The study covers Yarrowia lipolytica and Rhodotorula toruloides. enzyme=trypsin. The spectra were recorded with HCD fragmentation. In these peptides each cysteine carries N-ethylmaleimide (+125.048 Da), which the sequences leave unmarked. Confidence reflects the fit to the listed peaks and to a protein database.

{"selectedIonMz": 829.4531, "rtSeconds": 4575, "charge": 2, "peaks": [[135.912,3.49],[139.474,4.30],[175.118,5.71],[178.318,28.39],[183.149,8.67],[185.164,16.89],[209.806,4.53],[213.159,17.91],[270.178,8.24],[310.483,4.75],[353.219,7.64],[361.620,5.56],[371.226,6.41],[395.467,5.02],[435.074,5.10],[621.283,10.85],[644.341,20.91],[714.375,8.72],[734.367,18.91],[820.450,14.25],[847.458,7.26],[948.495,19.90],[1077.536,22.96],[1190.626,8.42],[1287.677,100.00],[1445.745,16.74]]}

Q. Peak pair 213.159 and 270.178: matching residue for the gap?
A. That is a gap of 57.019, so it matches glycine (G) (residue mass 57.021).

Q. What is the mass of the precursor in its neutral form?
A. 1656.892 Da = 2 × (m/z − 1.00728).

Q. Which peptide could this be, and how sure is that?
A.
#1 VLGTPIETIITTEDR [0.99]

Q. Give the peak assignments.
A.
ion	m/z
y1 +R	175.12
y5	621.28
y6 +I	734.37
y7 +I	847.46
y8 +T	948.50
y9 +E	1077.54
y10 +I	1190.63
y11 +P	1287.68
y11^2+	644.34
y13 +GT	1445.75
b2 +VL	213.16
b3 +G	270.18
b4 +T	371.23
y13-H2O^2+	714.38
b4-H2O	353.22
a2	185.16
p-H2O^2+	820.45

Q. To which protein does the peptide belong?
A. Pyrimidine-specific carbamoyl phosphate synthase-aspartate carbamoyl transferase (Rt10032_c01g0469, A0A511K7X6, Rhodotorula toruloides), residues 600 to 614 (shared; other genes: 3).

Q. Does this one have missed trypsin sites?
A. None present.

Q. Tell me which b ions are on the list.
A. b2, b3 and b4.